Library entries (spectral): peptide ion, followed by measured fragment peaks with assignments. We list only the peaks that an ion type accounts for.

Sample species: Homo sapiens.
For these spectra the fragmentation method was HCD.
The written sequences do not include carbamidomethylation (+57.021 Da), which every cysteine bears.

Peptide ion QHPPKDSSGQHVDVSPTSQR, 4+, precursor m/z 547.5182
110.071 22 Imm-H
248.113 19 b(2)-18
249.097 72 b(2)-17
266.125 19 b(2)
294.657 45 y(5)^2
343.667 14 b(6)-17^2
390.208 24 y(3)
467.718 23 b(9)^2
491.257 36 y(4)
543.018 15 precursor-18^4
543.260 20 precursor-17^4
570.296 12 y(5)-18
588.305 100 y(5)
591.765 13 b(11)-17^2
608.962 13 y(17)^3
641.313 88 y(18)^3
675.338 30 y(6)
698.814 34 b(13)-17^2
699.337 15 y(13)^2
742.847 12 y(14)^2
791.865 26 b(15)-17^2
800.376 21 b(15)^2
889.432 45 y(8)
Conf.: 99%

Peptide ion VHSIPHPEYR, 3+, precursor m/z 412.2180
110.072 100 Imm-H
136.076 11 Imm-Y
175.120 18 y(1)
207.125 10 internal PH-28
209.141 11 a(2)
225.099 8 internal HS
235.120 24 internal PH
237.136 21 b(2)
282.644 39 y(4)^2
306.158 5 b(3)-18
338.184 29 y(2)
351.174 8 y(5)^2
379.195 30 y(9)^3
399.700 21 y(6)^2
419.242 5 b(4)-18
435.237 4 internal HSIP
437.253 4 b(4)
467.227 12 y(3)
516.299 8 b(5)-18
547.255 5 y(4)-17
564.281 74 y(4)
701.340 5 y(5)
798.394 24 y(6)
Conf.: 99%